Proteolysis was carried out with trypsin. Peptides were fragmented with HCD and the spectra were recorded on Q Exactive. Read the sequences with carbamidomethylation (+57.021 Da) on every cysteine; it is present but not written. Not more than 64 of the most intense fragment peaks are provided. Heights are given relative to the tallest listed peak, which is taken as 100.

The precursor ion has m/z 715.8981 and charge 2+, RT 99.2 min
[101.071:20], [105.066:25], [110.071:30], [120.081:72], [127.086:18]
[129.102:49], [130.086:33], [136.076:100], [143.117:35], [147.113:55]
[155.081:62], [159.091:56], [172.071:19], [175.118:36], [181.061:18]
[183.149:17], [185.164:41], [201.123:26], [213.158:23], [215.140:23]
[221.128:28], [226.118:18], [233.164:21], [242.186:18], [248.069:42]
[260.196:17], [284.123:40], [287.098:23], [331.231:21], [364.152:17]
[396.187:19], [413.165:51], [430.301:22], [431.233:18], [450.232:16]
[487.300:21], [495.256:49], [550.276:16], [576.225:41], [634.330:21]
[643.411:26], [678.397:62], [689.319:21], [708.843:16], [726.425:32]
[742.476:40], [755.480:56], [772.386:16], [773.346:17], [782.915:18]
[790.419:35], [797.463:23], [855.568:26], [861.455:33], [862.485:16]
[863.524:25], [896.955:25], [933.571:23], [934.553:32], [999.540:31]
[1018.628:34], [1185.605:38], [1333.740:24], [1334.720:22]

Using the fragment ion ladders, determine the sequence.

From precursor m/z 715.8981 and charge 2+, the neutral mass comes to 1429.782 Da.

Start at 19.018 (water plus a proton) and follow the y series from the C-terminus:
y1 147.113: +128.095 = K
y2 260.196: +113.083 = L/I
y3 331.231: +71.035 = A
y4 430.301: +99.070 = V
y6 643.411: +213.110 = possibly G + R, or N + V (order not shown)
y7 742.476: +99.065 = V
y8 855.568: +113.092 = L/I
y9 1018.628: +163.060 = Y
y ion 1333.740: +315.112 = possibly E + W (order not shown)
Between the last y ion and the whole peptide (MH+): 97.05 = P

b series, reading in from the N-terminus, initial value a proton (1.007):
b2 155.081: +154.074 = possibly G + P (order not shown)
b3 284.123: +129.042 = E
b4 413.165: +129.042 = E
b5 576.225: +163.060 = Y
b6 689.319: +113.094 = L/I

The complement of y 1333.740 lies 57.02 from b 155.081: G

Sequence with mass gaps: PGEEYLV(213.110 Da)VALK. Any L could be I.

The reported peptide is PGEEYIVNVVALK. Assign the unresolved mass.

213.110: NV, 213.111 by calculation
Total: 1429.782 Da calculated, 1429.782 Da from the precursor.

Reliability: 99%
Fragment assignments: 136.076 is imm(Y) | 155.081 is b_2 | 147.113 is y_1 | 413.165 is b_4 | 129.102 is y_1-H2O | 576.225 is b_5 | 742.476 is y_7 | 284.123 is b_3 | 1018.628 is y_9 | 130.086 is y_1-NH3 | 643.411 is y_6 | 855.568 is y_8 | 1333.740 is y_12 | 430.301 is y_4 | 689.319 is b_6 | 331.231 is y_3 | 127.086 is a_2 | 242.186 is y_2-H2O | 260.196 is y_2